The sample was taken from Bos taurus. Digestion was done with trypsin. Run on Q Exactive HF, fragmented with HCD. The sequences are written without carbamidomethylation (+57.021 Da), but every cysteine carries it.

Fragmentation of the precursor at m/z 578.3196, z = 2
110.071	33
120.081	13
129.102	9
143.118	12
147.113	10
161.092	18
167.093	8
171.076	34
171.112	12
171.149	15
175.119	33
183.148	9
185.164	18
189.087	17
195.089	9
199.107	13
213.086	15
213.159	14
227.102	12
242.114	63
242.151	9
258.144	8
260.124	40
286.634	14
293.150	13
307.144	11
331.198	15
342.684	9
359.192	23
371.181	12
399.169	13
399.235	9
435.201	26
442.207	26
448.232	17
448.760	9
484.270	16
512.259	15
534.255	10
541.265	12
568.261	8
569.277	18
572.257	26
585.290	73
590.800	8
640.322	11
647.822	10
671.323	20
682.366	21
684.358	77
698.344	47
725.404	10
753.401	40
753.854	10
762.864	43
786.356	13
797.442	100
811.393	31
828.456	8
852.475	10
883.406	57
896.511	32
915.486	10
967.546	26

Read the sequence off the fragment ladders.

At charge 2+, a precursor m/z of 578.3196 gives a neutral mass of 1154.625 Da.

y-ion series, C-terminus onward, starting at 19.018 (water plus a proton):
y1 175.119: +156.101 = R
y3 448.232: +273.113 = a gap (could be C(+57.02) + L/I, or S + W, in either order)
y4 585.290: +137.058 = H
y5 684.358: +99.068 = V
y6 797.442: +113.084 = L/I
y7 896.511: +99.069 = V
y8 967.546: +71.035 = A
End of the y ladder to MH+: 188.09 = a gap (could be S + T, in either order)

b fragments, read from the N-terminus, starting with one proton (1.007):
b2 189.087: +188.080 = a gap (could be G + M, or S + T, in either order)
b3 260.124: +71.037 = A
b4 359.192: +99.068 = V

Putting the steps together: [188.080 Da]AVLVH[273.113 Da]R. This is not a full sequence. Mass does not tell L from I, so L stands for either.

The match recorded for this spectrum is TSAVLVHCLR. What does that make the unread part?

TS weighs 188.080, for the gap of 188.080.
C(cam)L weighs 273.115, for the gap of 273.113.
Peptide mass: 1154.623 Da (calculated).

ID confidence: very strong
Ions assigned: 110.071 (H immonium); 143.118 (internal AV-CO); 161.092 (a2); 171.076 (b2-H2O); 171.112 (internal AV); 175.119 (y1); 185.164 (internal VL-CO); 189.087 (b2); 213.159 (internal VL); 242.114 (b3-H2O); 258.144 (internal SAV); 260.124 (b3); 331.198 (a4); 342.684 (y5^2); 359.192 (b4); 448.232 (y3); 448.760 (y7^2); 568.261 (y4-NH3); 585.290 (y4); 684.358 (y5); 797.442 (y6); 896.511 (y7); 967.546 (y8)